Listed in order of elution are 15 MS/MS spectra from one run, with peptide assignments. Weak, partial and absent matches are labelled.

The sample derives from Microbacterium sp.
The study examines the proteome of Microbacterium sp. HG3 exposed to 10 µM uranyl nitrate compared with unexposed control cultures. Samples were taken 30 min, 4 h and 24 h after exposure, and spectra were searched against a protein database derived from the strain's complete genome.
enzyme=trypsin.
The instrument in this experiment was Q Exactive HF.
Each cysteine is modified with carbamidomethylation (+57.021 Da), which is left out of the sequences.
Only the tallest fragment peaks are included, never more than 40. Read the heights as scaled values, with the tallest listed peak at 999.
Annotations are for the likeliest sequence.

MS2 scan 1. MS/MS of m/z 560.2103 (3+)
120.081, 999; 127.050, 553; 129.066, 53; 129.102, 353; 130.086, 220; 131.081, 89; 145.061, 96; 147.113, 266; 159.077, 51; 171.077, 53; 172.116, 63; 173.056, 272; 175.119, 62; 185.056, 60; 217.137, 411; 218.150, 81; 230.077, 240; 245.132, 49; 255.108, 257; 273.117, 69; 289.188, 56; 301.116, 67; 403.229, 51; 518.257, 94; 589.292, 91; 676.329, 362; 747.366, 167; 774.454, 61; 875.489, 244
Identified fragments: none
Ranking: no reliable match

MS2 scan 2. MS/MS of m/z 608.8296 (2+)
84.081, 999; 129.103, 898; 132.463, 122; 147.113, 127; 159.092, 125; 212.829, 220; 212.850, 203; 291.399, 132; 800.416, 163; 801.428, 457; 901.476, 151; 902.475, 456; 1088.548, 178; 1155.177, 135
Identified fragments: y1 147.11 | y11 1088.55 | y1-H2O 129.10 | Imm-K-NH3 84.08
Ranking:
- KGGATDPTTIQK (60%)

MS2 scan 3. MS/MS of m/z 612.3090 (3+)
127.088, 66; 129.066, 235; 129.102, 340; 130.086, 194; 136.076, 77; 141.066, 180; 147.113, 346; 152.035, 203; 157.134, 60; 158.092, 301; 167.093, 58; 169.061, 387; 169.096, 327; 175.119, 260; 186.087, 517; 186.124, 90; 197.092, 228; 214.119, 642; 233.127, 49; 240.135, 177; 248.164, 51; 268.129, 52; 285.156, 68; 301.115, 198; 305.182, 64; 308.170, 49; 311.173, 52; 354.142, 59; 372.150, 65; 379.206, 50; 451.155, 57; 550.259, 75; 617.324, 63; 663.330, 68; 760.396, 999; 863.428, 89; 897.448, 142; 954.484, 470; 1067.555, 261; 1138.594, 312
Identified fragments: none
Ranking: not identified
A peptide near this m/z would explain some peaks: VNADGGAIALGHPLGSSGSR [z=3] - y1 175.12 | b2 214.12 | b3 285.16 | y6 550.26 | y8 760.40 | y9 897.45 | y11 1067.56 | y12 1138.59

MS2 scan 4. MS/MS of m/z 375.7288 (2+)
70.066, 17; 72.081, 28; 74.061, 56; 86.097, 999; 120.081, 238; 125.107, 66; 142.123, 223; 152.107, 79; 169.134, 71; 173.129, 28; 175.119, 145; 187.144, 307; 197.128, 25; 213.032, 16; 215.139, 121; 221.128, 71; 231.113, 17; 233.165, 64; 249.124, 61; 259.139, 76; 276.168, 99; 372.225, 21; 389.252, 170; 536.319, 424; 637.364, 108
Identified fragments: none
Ranking: no peptide assigned

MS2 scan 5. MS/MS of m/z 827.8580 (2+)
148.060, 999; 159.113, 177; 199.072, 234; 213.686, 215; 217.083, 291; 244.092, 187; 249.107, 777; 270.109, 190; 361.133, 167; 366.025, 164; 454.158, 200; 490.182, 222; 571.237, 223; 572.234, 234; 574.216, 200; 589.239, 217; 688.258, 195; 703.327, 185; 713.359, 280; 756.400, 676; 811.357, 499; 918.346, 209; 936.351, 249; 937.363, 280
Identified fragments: none
Ranking: unassigned

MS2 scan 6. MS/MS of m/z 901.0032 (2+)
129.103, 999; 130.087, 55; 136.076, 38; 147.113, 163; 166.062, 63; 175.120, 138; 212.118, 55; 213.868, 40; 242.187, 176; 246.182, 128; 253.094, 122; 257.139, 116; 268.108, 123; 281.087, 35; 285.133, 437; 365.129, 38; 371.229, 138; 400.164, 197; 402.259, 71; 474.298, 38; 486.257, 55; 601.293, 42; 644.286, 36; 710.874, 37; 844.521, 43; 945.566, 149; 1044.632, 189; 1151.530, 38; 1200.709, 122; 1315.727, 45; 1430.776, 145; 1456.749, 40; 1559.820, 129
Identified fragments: y1 147.11 | y2 246.18 | y4 474.30 | y8 844.52 | y9 945.57 | y10 1044.63 | y12 1200.71 | b2 242.19 | b3 371.23 | y1-H2O 129.10 | y1-NH3 130.09
Ranking:
- IKENDGVVTGTVIEVVK at M+1 (90%)
Mods: none | Bond coverage: 9 of 16

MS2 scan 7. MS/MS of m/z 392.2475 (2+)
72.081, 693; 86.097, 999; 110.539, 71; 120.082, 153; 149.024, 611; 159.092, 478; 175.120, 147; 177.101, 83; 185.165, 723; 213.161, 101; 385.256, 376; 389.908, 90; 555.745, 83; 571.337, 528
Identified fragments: none
Ranking: unassigned

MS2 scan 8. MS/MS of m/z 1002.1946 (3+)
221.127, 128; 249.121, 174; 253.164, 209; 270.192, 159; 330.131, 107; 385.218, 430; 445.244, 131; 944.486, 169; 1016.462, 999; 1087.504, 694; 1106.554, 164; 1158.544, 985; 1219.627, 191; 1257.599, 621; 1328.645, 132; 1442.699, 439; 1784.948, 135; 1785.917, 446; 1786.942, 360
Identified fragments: none
Ranking: not identified

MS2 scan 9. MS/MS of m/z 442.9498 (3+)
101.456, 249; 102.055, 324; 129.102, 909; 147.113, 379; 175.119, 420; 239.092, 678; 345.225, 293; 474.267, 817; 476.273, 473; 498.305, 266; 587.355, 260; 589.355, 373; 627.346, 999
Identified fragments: y1 147.11 | y4 476.27 | y5 589.36 | y1-H2O 129.10
Ranking:
- KVLGLNLLDTIK (90%)
Mods: none | Bond coverage: 3 of 11
Apparently also in the isolation window: RLDLELLEVAR [z=3] - y1 175.12 | y3 345.23 | y4 474.27 | b4 498.31 | y5 587.36 | b5 627.35

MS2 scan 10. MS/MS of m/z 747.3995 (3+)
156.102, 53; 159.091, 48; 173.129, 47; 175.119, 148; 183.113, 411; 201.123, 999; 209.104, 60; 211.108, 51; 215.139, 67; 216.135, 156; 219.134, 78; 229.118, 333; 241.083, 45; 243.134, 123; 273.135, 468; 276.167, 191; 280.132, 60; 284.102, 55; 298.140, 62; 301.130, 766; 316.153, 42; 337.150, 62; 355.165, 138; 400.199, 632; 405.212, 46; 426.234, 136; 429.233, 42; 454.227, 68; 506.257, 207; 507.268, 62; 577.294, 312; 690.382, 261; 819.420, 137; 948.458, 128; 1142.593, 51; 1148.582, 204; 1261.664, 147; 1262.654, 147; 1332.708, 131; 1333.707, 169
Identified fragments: none
Ranking: not identified

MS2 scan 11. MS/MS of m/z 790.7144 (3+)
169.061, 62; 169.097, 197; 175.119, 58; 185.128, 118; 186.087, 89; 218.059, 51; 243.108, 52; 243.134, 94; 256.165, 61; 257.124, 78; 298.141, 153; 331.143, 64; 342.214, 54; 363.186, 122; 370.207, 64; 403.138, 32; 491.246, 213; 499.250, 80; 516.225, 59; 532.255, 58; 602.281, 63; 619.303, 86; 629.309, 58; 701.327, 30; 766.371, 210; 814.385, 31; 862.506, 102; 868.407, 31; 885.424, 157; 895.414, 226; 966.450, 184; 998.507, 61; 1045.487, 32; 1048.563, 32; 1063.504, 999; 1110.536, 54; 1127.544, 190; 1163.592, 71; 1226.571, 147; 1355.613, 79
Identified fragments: none
Ranking: no confident match

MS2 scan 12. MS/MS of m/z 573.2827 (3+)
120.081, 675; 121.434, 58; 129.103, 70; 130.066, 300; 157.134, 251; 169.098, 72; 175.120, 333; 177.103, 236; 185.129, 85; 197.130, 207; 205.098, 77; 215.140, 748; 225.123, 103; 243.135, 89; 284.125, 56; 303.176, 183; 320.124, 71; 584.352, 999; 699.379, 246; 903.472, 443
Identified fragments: none
Ranking: not identified

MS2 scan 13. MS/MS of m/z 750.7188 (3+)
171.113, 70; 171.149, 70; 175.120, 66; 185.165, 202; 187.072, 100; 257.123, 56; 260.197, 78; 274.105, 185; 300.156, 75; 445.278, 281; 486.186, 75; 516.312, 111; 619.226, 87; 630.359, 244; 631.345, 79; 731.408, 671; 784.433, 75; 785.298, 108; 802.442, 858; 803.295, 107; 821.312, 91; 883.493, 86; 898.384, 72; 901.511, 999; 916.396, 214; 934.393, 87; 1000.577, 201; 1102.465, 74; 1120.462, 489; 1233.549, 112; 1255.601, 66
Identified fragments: none
Ranking: unassigned

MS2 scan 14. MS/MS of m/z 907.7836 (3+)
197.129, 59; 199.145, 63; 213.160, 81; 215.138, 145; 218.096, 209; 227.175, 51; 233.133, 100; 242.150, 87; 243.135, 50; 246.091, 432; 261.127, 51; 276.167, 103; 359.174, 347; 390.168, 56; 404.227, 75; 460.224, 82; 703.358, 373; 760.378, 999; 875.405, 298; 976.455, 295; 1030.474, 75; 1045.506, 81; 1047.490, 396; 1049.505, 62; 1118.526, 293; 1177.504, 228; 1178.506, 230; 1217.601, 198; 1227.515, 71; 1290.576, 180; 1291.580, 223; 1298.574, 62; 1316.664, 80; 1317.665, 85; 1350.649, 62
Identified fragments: y6 760.38 | y7 875.41 | b2 227.18
Ranking:
- LIEELEPRLEVICDHDLM(ox)PPMR (25%)
- LIEELEPRLEVICDHDLMPPM(ox)R (15%)
Apparently also in the isolation window: NMITGAAQM(ox)DGAILVVAATDGPMAQTR [z=3] - b2 246.09 | y2 276.17 | b3 359.17 | y3 404.23 | b4 460.22 | y6 703.36 | y9 976.46 | y10 1047.49 | y11 1118.53 | b12 1177.50 | y12 1217.60 | b13 1290.58 | y13 1316.66

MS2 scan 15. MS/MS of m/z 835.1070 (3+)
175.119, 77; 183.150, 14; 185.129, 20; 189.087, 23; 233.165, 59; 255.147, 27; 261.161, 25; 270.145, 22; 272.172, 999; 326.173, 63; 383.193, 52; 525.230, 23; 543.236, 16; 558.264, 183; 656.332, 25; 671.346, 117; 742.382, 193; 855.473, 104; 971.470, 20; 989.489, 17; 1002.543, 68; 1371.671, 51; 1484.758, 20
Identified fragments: none
Ranking: unknown